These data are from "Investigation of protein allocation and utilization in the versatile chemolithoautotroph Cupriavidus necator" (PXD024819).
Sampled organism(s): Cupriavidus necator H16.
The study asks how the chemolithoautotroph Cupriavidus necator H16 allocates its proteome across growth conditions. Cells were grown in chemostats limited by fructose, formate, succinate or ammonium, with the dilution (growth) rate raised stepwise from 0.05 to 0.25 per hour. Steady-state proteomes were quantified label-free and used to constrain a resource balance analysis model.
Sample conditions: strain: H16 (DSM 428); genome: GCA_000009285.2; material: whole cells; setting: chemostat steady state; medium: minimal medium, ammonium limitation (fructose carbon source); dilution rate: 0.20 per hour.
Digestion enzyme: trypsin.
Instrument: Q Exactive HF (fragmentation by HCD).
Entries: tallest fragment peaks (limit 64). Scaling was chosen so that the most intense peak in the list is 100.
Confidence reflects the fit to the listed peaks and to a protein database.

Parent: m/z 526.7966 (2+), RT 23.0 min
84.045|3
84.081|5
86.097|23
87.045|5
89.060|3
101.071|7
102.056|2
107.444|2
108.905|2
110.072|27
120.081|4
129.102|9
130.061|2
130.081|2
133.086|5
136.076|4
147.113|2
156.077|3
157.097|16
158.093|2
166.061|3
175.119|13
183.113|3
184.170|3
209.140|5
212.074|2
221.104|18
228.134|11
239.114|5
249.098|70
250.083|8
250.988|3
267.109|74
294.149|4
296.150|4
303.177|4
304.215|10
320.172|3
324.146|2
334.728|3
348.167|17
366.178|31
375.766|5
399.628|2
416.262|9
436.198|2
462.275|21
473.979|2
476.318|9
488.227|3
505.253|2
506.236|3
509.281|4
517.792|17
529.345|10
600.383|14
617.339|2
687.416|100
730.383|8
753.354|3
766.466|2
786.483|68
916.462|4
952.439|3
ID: EHVSAILQR
Est. probability: 99%
Modifications: none; Elemental formula: C45H77N15O14; Calculated monoisotopic mass: 1051.5774 Da; Mass error: +1.1 ppm; Cleavages seen: 8 of 8; Protein match: Response regulator transcription factor (H16_A3043, Q0K7A3); Location: 191-199; Species: Cupriavidus necator; Neutral mass: 1051.579 Da
Fragment ions: immonium E-18 at 84.05; immonium L/I at 86.10; immonium Q at 101.07; a1 at 102.06; immonium H at 110.07; y1-17 at 158.09; y1 at 175.12; a2 at 239.11; b2-18 at 249.10; b2 at 267.11; y2 at 303.18; b3-18 at 348.17; b3 at 366.18; y3 at 416.26; y8^2 at 462.28; b5-18 at 506.24; precursor-18^2 at 517.79; y4 at 529.35; y5 at 600.38; y6 at 687.42; y7 at 786.48